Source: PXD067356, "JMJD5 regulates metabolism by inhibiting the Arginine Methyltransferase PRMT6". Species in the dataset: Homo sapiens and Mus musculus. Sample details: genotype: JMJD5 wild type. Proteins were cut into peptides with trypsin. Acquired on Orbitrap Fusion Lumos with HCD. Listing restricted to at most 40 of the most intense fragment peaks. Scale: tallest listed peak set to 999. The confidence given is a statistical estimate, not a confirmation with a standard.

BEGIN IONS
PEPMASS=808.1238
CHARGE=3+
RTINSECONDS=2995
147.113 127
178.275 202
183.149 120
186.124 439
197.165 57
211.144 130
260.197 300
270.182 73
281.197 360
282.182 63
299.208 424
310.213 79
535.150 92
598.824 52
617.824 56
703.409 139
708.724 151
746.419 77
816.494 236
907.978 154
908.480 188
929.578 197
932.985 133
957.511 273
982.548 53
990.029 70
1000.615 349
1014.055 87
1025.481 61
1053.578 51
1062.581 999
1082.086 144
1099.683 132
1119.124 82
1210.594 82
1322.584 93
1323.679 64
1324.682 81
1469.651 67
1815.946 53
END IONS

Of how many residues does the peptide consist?
22 amino acid residues.

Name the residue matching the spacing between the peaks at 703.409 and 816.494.
Observed difference: 113.085. Matching residue: leucine or isoleucine (L/I). Residue mass: 113.084.

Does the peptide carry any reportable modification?
No modifications to list.

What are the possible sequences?
  GKLPIVNEDDELVAIIARTDLK (near certain)

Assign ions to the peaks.
147.11 -> y1+, 183.15 -> LP-CO internal, 186.12 -> b2+, 211.14 -> LP internal, 260.20 -> y2+, 281.20 -> b3-H2O+, 282.18 -> b3-NH3+, 299.21 -> b3+, 310.21 -> PIV internal, 703.41 -> y6+, 708.72 -> y19+++, 746.42 -> y20+++, 816.49 -> y7+, 907.98 -> y16++, 908.48 -> y16++ isotope, 929.58 -> y8+, 957.51 -> y17++, 1000.62 -> y9+, 1014.06 -> y18++, 1053.58 -> y19-H2O++, 1062.58 -> y19++, 1082.09 -> b20++, 1099.68 -> y10+, 1119.12 -> y20++, 1210.59 -> b11+, 1323.68 -> b12+, 1324.68 -> b12+ isotope